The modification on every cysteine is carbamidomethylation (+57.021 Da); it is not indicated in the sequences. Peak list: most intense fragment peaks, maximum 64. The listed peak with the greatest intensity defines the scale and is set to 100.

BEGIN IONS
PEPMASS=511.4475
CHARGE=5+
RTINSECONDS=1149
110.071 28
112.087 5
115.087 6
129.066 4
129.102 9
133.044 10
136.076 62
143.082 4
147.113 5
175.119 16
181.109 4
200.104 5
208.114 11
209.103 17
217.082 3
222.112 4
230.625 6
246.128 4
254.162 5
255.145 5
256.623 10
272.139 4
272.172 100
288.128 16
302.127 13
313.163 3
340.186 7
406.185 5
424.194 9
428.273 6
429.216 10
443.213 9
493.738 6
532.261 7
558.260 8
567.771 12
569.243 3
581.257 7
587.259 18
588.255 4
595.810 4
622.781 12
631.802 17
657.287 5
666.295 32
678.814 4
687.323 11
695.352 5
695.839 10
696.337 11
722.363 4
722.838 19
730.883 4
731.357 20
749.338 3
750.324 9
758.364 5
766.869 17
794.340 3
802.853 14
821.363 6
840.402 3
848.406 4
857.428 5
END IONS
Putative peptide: AHSQYYAAQQAGTRPHAGDRDPR (fairly confident)
Calculated mass: 2552.2017 Da; Intensity explained: 45%; Cleavages seen: 7 of 22; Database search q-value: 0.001; From protein: Angiomotin-like protein 2 (AMOTL2, Q9Y2J4); Precursor neutral mass: 2552.201 Da
Ions assigned: 110.071 is imm H, 112.087 is imm R-NH3, 115.087 is internal AA-CO, 129.066 is internal AG, 136.076 is imm Y, 143.082 is internal AA, 175.119 is y1, 181.109 is a2, 200.104 is internal AQ, 209.103 is b2, 254.162 is y2-H2O, 255.145 is y2-NH3, 272.172 is y2, 406.185 is b4-H2O, 424.194 is b4, 569.243 is b5-H2O, 587.259 is b5, 750.324 is b6, 758.364 is b14-H2O^2, 821.363 is b7

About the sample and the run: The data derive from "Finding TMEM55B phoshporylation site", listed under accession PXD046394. The sample was obtained from Homo sapiens. Sample conditions: strain: U2OS; material: cells; genotype: TMEM55B wild type-GFP expression (adenovirus); treatment: sodium arsenite; dose: 300 µM; time: 2 h; extract: GFP pull-down, gel band, chymotrypsin digest. Acquisition details: instrument Orbitrap Fusion Lumos, fragmentation HCD.